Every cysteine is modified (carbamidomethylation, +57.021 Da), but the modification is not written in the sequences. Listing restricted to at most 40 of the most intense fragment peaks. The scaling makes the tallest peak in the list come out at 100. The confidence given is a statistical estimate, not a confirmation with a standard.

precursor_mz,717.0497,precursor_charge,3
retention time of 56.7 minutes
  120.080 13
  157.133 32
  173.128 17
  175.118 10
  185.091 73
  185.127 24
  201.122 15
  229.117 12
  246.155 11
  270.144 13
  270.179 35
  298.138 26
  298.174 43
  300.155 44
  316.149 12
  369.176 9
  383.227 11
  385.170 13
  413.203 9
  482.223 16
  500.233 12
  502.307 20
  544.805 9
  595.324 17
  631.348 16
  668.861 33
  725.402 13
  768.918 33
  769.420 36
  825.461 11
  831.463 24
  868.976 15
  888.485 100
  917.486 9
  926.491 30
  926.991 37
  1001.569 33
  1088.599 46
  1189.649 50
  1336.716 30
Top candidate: (+42.01)-AALDSLSLFTSLGLSEQKAR [99%]
Modifications: acetylation on the N-terminus | Chemical formula: C94H157N25O32 | Precursor error: -7.1 ppm | Taxon: Homo sapiens | Observed mass: 2148.127 Da | Residues the ladder does not order: A1-A2, L14-S15, Q17-K18
Assignments: {"immonium F": 120.08, "int(AL-28)": 157.13, "int(SL-28)": 173.13, "y1": 175.12, "b2": 185.09, "int(AL)": 185.13, "int(SL)": 201.12, "int(LD)": 229.12, "y2": 246.16, "a3": 270.18, "int(LDS-18)": 298.14, "b3": 298.17, "int(ALD)": 300.16, "int(LDS)": 316.15, "b4": 413.20, "b5-18": 482.22, "b5": 500.23, "y4": 502.31, "y10^2": 544.81, "y11^2": 595.32, "y5": 631.35, "y12^2": 668.86, "y13^2": 725.40, "y14^2": 768.92, "y14^2 M+1": 769.42, "y15^2": 825.46, "y7": 831.46, "y16^2": 868.98, "y8": 888.49, "y17-18^2": 917.49, "y17^2": 926.49, "y17^2 M+1": 926.99, "y9": 1001.57, "y10": 1088.60, "y11": 1189.65, "y12": 1336.72}

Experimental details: Biological source: Homo sapiens. The proteins underwent trypsin digestion. Precursors were fragmented using HCD.